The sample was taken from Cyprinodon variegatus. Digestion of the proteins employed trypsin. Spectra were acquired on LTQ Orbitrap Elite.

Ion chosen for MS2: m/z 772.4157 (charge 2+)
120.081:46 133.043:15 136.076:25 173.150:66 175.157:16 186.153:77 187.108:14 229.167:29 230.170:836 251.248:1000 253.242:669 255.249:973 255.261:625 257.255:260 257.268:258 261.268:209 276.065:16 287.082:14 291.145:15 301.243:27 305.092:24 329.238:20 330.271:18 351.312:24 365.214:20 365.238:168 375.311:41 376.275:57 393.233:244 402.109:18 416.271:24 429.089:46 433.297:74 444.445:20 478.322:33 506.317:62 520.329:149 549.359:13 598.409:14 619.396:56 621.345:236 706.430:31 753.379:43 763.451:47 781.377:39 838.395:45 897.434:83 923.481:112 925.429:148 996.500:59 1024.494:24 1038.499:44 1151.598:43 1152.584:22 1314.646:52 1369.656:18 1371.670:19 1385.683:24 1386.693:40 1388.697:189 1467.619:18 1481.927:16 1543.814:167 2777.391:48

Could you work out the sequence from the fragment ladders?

Precursor at m/z 772.4157 and 2+, hence neutral mass 1542.817 Da.

y series from the C-terminal end, starting value H2O + H+ (19.018):
y1 376.275: +357.257 = K(+229.16)
y2 433.297: +57.022 = G
y3 520.329: +87.032 = S
y4 619.396: +99.067 = V
y5 706.430: +87.034 = S
y6 763.451: +57.021 = G
y7 923.481: +160.030 = C(+57.02)
y8 1038.499: +115.018 = D
y9 1151.598: +113.099 = L/I
How far from the last y ion to MH+? 392.23 = Y with the terminal +229.16

With a proton (1.007) as the starting point, the b ladder from the N-terminus reads:
b1 393.233: +392.226 = Y with the terminal +229.16
b2 506.317: +113.084 = L/I
b3 621.345: +115.028 = D
b4 781.377: +160.032 = C(+57.02)
b5 838.395: +57.018 = G
b6 925.429: +87.034 = S
b7 1024.494: +99.065 = V
Final b -> MH+ less water: 501.32 = a gap of unknown composition

Assigned peptide [+229.1629]-YLDC[+57.0215]GSVSGK[+229.1629], theoretical mass 1542.812 Da. Telling L from I takes more than these masses.

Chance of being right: 0.99
Annotation:
230.170 whole tag
393.233 b1
621.345 b3
365.238 a1
1543.814 precursor
520.329 y3
925.429 b6
923.481 y7
897.434 a6
433.297 y2
506.317 b2
996.500 a7
376.275 y1
619.396 y4
763.451 y6
838.395 b5
1038.499 y8
1151.598 y9
753.379 a4
781.377 b4
478.322 a2
706.430 y5
136.076 imm Y
305.092 int C[+57.0215]GS
1024.494 b7
416.271 y2-NH3
133.043 imm C(cam)
287.082 int C[+57.0215]GS-H2O